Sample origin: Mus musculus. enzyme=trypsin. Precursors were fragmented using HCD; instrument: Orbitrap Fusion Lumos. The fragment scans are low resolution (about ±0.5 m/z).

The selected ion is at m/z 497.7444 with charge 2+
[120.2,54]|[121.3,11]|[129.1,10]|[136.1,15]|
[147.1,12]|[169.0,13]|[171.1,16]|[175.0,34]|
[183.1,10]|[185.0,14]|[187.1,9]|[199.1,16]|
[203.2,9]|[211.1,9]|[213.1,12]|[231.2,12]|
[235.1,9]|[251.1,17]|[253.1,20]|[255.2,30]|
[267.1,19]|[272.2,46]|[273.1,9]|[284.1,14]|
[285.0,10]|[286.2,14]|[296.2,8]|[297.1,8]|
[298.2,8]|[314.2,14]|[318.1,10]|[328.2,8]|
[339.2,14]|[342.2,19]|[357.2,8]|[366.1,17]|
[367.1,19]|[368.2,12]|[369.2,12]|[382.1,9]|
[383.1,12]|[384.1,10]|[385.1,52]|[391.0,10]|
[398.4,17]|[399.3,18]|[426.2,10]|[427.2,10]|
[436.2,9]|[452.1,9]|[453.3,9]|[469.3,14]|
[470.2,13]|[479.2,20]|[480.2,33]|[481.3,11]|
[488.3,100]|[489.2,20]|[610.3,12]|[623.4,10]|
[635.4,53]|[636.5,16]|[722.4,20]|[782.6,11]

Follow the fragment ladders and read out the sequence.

The precursor at m/z 497.7444, charge 2+, has a neutral mass of 993.474 Da.

y series, reading in from the C-terminus, initial value water plus a proton (19.018):
y1 175.0: +156.0 = R
y2 272.2: +97.2 = P
y3 385.1: +112.9 = L/I
y4 488.3: +103.2 = C
y5 635.4: +147.1 = F
The gap from the last y ion to the whole peptide (MH+) is 359.1, which corresponds to an unread stretch

b ladder (N-terminus first), start = proton (1.007):
b2 213.1: +212.1 = a gap that fits D + P, or L/I + V (order open)
b? 610.3: +397.2 = an unread stretch
What is left from the last b ion to MH+ less water: 366.2 = an unread stretch

Across the two ladders, b 213.1 to the complement of y 635.4: 147.0 = F

Result: <gap 212.1>FFCLPR, incomplete where a mass is shown. Each L may be isoleucine.

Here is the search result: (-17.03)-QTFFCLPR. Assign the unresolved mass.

212.1 = (-17.03)-QT (calculated 212.080)
The whole peptide comes to 993.474 Da, against 993.474 measured.

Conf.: 99%
Interpreted peaks:
| m/z | ion |
|---|---|
| 120.2 | imm F |
| 175.0 | y1+ |
| 185.0 | a2+ |
| 213.1 | b2+ |
| 255.2 | y2-NH3+ |
| 272.2 | y2+ |
| 318.1 | y5++ |
| 342.2 | b3-H2O+ |
| 385.1 | y3+ |
| 488.3 | y4+ |
| 610.3 | b5+ |
| 635.4 | y5+ |
| 636.5 | y5+ M+1 |